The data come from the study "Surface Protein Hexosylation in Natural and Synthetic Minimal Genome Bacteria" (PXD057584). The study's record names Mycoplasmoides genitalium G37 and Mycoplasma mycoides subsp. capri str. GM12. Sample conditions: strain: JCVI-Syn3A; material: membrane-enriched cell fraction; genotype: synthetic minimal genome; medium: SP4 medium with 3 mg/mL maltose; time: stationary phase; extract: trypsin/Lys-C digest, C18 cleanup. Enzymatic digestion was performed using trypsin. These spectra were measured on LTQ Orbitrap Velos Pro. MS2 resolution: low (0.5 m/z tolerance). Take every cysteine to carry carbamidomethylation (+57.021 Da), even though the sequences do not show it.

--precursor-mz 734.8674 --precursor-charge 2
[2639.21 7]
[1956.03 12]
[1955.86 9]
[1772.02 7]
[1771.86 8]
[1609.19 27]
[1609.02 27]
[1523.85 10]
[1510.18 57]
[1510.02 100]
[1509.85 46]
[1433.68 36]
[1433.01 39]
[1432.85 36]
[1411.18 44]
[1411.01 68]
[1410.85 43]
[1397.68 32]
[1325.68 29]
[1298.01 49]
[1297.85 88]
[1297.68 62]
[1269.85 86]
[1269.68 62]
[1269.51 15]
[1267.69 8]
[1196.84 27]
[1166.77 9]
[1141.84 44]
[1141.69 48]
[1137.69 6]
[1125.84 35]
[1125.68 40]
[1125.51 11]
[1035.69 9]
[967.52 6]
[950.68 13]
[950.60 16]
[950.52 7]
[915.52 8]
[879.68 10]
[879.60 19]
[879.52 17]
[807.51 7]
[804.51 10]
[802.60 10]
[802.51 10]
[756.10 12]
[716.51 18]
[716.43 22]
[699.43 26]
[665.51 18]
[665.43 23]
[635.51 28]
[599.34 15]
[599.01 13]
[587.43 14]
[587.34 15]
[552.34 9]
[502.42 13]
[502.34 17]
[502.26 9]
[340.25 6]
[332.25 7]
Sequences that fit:
1. NSTDTATLYGLANK (high, 90%)
Mods: none
Chemical formula: C62H101N17O24
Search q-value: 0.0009
Neutral mass: 1467.720 Da
Annotation:
[2639.21 7] <unknown>
[1956.03 12] <unknown>
[1955.86 9] <unknown>
[1772.02 7] <unknown>
[1771.86 8] <unknown>
[1609.19 27] <unknown>
[1609.02 27] <unknown>
[1523.85 10] <unknown>
[1510.18 57] <unknown>
[1510.02 100] <unknown>
[1509.85 46] <unknown>
[1433.68 36] <unknown>
[1433.01 39] <unknown>
[1432.85 36] <unknown>
[1411.18 44] <unknown>
[1411.01 68] <unknown>
[1410.85 43] <unknown>
[1397.68 32] <unknown>
[1325.68 29] <unknown>
[1298.01 49] <unknown>
[1297.85 88] <unknown>
[1297.68 62] <unknown>
[1269.85 86] <unknown>
[1269.68 62] <unknown>
[1269.51 15] <unknown>
[1267.69 8] <y12>
[1196.84 27] <unknown>
[1166.77 9] <y11>
[1141.84 44] <unknown>
[1141.69 48] <unknown>
[1137.69 6] <b11>
[1125.84 35] <unknown>
[1125.68 40] <unknown>
[1125.51 11] <unknown>
[1035.69 9] <unknown>
[967.52 6] <b9>
[950.68 13] <unknown>
[950.60 16] <y9>
[950.52 7] <unknown>
[915.52 8] <unknown>
[879.68 10] <unknown>
[879.60 19] <y8>
[879.52 17] <unknown>
[807.51 7] <unknown>
[804.51 10] <b8>
[802.60 10] <unknown>
[802.51 10] <unknown>
[756.10 12] <unknown>
[716.51 18] <unknown>
[716.43 22] <unknown>
[699.43 26] <unknown>
[665.51 18] <unknown>
[665.43 23] <y6>
[635.51 28] <unknown>
[599.34 15] <unknown>
[599.01 13] <unknown>
[587.43 14] <unknown>
[587.34 15] <unknown>
[552.34 9] <unknown>
[502.42 13] <unknown>
[502.34 17] <y5>
[502.26 9] <unknown>
[340.25 6] <unknown>
[332.25 7] <y3>